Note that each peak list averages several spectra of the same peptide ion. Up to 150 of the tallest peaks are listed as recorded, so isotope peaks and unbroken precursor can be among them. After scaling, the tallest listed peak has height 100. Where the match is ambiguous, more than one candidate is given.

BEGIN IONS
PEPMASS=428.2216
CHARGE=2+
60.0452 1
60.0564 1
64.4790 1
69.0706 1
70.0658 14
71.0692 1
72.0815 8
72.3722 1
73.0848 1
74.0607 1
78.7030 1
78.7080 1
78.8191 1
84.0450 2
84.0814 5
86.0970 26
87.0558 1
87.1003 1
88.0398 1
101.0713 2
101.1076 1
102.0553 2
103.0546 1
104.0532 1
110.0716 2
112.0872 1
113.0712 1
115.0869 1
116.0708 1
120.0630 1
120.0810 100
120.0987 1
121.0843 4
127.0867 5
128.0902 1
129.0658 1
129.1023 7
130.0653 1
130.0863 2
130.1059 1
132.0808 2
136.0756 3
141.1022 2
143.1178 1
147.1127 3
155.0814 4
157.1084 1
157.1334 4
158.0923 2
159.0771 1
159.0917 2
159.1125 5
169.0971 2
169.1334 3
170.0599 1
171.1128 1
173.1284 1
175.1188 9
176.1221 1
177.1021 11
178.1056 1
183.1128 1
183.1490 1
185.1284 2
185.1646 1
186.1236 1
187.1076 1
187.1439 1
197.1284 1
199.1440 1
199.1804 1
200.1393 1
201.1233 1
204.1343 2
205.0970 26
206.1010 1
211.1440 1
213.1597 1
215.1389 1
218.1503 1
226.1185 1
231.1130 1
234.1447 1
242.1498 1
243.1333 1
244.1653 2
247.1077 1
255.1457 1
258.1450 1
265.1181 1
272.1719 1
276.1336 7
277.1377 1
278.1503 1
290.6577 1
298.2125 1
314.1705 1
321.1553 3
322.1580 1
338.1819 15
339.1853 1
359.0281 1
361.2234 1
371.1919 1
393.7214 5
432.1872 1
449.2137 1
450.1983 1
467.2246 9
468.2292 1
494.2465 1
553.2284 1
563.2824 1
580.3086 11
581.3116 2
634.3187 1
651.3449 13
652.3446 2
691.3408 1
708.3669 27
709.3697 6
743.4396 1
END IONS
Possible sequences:
  FGALEYR [0.99]
Mods: none; Elemental formula: C40H58N10O11; Source protein: UDP-galactopyranose mutase (glf, P37747); Organism: Escherichia coli; Order taken from the database: none
Annotation: 84.0450 immonium E-18, 86.0970 immonium L/I, 87.1003 immonium L/I iso1, 101.0713 int GA-28, 102.0553 immonium E, 112.0872 immonium R-17, 120.0810 immonium F, 121.0843 immonium F iso1, 129.0658 int GA, 136.0756 immonium Y, 157.1084 y1-18, 157.1334 int AL-28, 158.0923 y1-17, 175.1188 y1, 176.1221 y1 iso1, 177.1021 a2, 178.1056 a2 iso1, 185.1284 int AL, 205.0970 b2, 206.1010 b2 iso1, 215.1389 int LE-28, 242.1498 int GAL, 243.1333 int LE, 276.1336 b3, 277.1377 b3 iso1, 290.6577 y4^2, 314.1705 int ALE, 321.1553 y2-17, 322.1580 y2-17 iso1, 338.1819 y2, 339.1853 y2 iso1, 371.1919 int GALE, 449.2137 y3-18, 450.1983 y3-17, 467.2246 y3, 468.2292 y3 iso1, 563.2824 y4-17, 580.3086 y4, 581.3116 y4 iso1, 634.3187 y5-17, 651.3449 y5, 652.3446 y5 iso1, 691.3408 y6-17, 708.3669 y6, 709.3697 y6 iso1

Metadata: The sample originates from Escherichia coli. Fragmentation was carried out by HCD.